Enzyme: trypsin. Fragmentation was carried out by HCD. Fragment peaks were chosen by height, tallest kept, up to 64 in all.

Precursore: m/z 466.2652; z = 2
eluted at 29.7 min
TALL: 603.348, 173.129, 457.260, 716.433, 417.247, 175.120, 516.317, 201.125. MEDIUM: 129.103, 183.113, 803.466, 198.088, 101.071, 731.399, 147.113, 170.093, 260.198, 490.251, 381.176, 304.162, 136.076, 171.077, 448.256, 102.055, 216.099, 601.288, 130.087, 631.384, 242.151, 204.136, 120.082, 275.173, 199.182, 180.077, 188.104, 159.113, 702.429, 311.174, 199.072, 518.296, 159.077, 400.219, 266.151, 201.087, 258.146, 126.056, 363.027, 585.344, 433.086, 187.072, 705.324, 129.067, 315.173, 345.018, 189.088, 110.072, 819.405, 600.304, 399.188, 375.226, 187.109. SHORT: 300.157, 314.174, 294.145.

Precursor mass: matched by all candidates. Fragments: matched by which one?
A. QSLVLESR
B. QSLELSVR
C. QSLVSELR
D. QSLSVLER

Candidate D: QSLSVLER. Match counts for b and y ions: 5 for A, 5 for B, 6 for C and 8 for D.

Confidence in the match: 0.99
Identified fragments: a1 (101.071), imm. E (102.055), internal SV-28 (159.113), internal SL-28 (173.129), y1 (175.120), internal SL-18 (183.113), internal SV (187.109), a2 (188.104), b2-18 (198.088), b2-17 (199.072), internal SL (201.125), b2 (216.099), y2 (304.162), b3-18 (311.174), b4-17 (399.188), y3-17 (400.219), y3 (417.247), parent-18^2 (457.260), y4 (516.317), y5 (603.348), y6 (716.433), y7 (803.466)